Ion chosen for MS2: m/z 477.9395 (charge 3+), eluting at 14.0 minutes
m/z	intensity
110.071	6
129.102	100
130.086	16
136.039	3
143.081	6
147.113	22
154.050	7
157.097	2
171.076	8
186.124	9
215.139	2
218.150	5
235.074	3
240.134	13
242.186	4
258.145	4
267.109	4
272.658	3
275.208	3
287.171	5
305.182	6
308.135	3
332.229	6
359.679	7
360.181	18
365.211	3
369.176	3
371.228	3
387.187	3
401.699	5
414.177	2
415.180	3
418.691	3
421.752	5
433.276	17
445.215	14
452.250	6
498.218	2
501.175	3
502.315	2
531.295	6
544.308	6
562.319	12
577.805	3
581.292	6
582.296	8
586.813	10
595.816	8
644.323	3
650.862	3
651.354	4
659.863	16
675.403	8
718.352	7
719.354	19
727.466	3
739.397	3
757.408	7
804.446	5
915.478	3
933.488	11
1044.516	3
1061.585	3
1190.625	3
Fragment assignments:
m/z 147.11: y1
m/z 275.21: y2
m/z 332.23: y3
m/z 433.28: y4
m/z 562.32: y5
m/z 675.40: y6
m/z 804.45: y7
m/z 933.49: y8
m/z 1061.59: y9
m/z 531.30: y9^2
m/z 1190.63: y10
m/z 595.82: y10^2
m/z 659.86: y11^2
m/z 242.19: b2
m/z 371.23: b3
m/z 757.41: b6
m/z 129.10: y1-H2O
m/z 130.09: y1-NH3
m/z 544.31: y5-H2O
m/z 272.66: y5-H2O^2
m/z 915.48: y8-H2O
m/z 586.81: y10-H2O^2
m/z 650.86: y11-H2O^2
m/z 651.35: y11-NH3^2
m/z 739.40: b6-H2O
m/z 287.17: int(TGK)
m/z 369.18: int(EKE-H2O)
m/z 387.19: int(EKE)
Putative peptide: LKEKEELETGKK - 99%
Molecular formula: C62H110N16O22
Calculated mass: 1430.7981 Da
Share of listed intensity explained: 59%
Protein match: Eukaryotic translation initiation factor 5B (EIF5B, O60841)
Protein positions: 253-264
Observed mass: 1430.797 Da

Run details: The sample originates from Homo sapiens. Conditions of this sample: clinical group: histologically normal; time: adult; material: testis; extract: basic reversed-phase peptide fractionation; method: basic reversed-phase fractionation, LTQ Orbitrap Elite; fraction: 11. The proteins had been digested by trypsin. Acquired with HCD fragmentation.